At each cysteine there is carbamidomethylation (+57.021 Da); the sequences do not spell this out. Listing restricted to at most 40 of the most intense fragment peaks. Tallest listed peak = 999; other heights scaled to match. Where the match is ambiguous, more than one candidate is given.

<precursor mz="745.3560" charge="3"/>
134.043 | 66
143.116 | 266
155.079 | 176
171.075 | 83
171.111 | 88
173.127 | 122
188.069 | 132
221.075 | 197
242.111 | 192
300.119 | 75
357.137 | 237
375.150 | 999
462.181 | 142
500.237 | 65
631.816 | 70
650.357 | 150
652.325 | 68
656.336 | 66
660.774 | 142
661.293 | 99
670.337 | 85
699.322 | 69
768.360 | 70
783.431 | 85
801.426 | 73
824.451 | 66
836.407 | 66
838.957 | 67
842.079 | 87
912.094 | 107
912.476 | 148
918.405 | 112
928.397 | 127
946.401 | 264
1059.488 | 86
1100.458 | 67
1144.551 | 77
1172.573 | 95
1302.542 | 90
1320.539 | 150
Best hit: GLSTESILIPRQSETCSPGSD
Probability: 0.90
Mods: only the fixed ones; Mass error: -3.2 ppm; Share of listed intensity explained: 55%; Bonds covered: 7 of 20; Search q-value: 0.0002; Order not fixed by the main ion series: G1-L2, S3-L8, P10-C16, P18-G19
Fragment matches: 134.043 [y1], 143.116 [a2], 155.079 [internal-PG], 171.111 [b2], 221.075 [y2], 242.111 [internal-SPG], 357.137 [y4-H2O], 375.150 [y4], 462.181 [y5], 660.774 [y12^2], 670.337 [b7-H2O], 783.431 [b8-H2O], 801.426 [b8], 1302.542 [y12-H2O], 1320.539 [y12]

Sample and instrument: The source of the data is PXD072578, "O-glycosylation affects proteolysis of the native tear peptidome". The specimen is from Homo sapiens. Experimental condition: material: tear fluid; extract: endogenous peptides (10 kDa filtrate). The workflow contained no protease digestion step. Spectra were acquired by HCD fragmentation; the instrument was Orbitrap Eclipse.